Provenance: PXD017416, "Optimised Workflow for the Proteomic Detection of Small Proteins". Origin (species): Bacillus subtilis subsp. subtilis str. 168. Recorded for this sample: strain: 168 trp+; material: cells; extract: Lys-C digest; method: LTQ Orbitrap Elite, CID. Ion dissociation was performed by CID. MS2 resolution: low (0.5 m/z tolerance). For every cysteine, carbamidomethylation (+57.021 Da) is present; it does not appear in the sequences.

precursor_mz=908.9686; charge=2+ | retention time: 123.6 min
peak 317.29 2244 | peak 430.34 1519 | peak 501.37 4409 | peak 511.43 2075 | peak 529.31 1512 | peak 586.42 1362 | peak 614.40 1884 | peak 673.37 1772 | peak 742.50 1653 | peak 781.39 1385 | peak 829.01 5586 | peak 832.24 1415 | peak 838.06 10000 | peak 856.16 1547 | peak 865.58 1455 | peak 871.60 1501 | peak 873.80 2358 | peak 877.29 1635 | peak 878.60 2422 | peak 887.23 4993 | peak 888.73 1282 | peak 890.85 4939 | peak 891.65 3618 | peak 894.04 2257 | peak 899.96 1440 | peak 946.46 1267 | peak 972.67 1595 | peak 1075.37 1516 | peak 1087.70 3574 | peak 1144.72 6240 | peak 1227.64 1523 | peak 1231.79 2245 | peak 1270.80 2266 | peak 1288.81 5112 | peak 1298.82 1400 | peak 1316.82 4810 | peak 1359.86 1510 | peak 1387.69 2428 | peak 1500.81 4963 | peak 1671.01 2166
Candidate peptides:
1) (carb)-VLDSAGSGDTEQIALGIK (prob. 90%)
Mods: carbamylation on the N-terminus
Chemical formula: C76H129N21O30
Calculated mass: 1815.9214 Da
Backbone bonds with an ion: 15 of 17
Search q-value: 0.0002
Taxon: Bacillus subtilis
Precursor neutral mass: 1815.923 Da
Order not shown by the fragments: D3-S4, G16-I17
Peaks accounted for: 317.29 y3, 430.34 y4, 501.37 y5, 511.43 b5-H2O, 529.31 b5, 586.42 b6, 614.40 y6, 673.37 b7, 742.50 y7, 781.39 y16^2+, 829.01 y17-H2O^2+, 838.06 y17^2+, 871.60 y8, 899.96 prec-H2O^2+, 946.46 b10, 972.67 y9, 1087.70 y10, 1144.72 y11, 1231.79 y12, 1270.80 y13-H2O, 1288.81 y13, 1298.82 b13-H2O, 1316.82 b13, 1359.86 y14, 1387.69 b14, 1500.81 b15, 1671.01 b17